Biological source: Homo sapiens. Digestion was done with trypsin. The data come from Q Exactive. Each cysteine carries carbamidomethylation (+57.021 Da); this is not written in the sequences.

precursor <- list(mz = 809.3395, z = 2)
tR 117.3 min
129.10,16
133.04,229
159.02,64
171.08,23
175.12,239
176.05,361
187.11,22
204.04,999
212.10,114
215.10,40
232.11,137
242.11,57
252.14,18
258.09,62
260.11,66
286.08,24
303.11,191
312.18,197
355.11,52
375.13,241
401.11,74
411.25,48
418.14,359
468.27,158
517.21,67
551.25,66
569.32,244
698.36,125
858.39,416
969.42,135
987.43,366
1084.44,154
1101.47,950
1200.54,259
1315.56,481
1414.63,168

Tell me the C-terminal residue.
That is arginine (R).

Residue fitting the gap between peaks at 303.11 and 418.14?
Measured gap 115.03 versus residue mass 115.03: a match to aspartate (D).

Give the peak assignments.
y1 (175.12); y2 (312.18); y3 (411.25); y4 (468.27); y5 (569.32); y6 (698.36); y7 (858.39); y8 (987.43); y9 (1101.47); y10 (1200.54); y11 (1315.56); y12 (1414.63); b1 (204.04); b2 (303.11); b3 (418.14); b4 (517.21); y8-H2O (969.42); y9-NH3 (1084.44); a1 (176.05); immonium C(cam) (133.04)

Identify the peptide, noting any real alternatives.
(carb)-CVDVNECETGVHR
Probability correct: 90%
Competing matches: none

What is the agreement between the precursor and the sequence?
Error -1.7 ppm vs. calculated m/z 809.3408.

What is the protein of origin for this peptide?
Fibulin-2 (FBLN2, P98095), residues 856 to 868.

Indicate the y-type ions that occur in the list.
y1, y2, y3, y4, y5, y6, y7, y8, y9, y10, y11 and y12.

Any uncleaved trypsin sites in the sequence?
No, none.